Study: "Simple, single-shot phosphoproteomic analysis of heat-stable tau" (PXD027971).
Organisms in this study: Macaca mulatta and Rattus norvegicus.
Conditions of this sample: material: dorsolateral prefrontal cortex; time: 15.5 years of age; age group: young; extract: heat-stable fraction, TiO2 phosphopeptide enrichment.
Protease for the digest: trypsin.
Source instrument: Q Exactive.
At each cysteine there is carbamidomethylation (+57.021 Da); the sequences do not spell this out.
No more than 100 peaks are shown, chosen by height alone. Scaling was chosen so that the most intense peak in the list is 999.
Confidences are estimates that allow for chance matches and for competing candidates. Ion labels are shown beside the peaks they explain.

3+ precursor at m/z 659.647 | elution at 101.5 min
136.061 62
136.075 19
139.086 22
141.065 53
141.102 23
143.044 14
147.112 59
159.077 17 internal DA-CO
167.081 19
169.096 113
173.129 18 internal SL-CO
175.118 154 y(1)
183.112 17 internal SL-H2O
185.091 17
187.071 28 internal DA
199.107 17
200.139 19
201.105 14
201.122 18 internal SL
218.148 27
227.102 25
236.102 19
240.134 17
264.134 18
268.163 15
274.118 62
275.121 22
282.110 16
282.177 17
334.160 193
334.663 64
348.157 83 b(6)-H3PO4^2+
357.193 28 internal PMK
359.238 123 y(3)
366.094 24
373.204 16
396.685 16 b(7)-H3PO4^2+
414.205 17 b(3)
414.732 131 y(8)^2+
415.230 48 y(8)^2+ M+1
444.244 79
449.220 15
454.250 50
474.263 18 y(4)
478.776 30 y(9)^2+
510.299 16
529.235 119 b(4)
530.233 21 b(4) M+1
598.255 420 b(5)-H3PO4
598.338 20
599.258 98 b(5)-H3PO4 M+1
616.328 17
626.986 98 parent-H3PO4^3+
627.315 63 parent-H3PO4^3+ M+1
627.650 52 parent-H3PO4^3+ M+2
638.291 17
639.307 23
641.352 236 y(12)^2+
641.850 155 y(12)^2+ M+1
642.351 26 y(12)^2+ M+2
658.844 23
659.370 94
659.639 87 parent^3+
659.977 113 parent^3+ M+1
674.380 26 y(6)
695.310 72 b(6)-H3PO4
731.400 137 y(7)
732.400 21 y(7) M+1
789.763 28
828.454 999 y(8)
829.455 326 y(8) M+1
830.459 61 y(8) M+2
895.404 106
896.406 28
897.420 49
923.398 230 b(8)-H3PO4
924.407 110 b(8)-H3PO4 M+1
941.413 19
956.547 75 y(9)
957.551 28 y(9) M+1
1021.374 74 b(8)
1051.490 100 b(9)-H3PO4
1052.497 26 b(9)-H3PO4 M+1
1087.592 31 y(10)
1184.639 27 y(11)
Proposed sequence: REQDS[Phospho]PPMKPGSLDAIR (prob. 99%)
PTMs: phosphorylation on S5; Formula: C79H134N25O30PS; Calculated monoisotopic mass: 1975.9187 Da; Matched intensity: 75%; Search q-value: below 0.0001; Protein's organism: Macaca mulatta; Neutral mass: 1975.919 Da; Residues whose order the peaks leave open: R1-Q3, S12-L13, A15-I16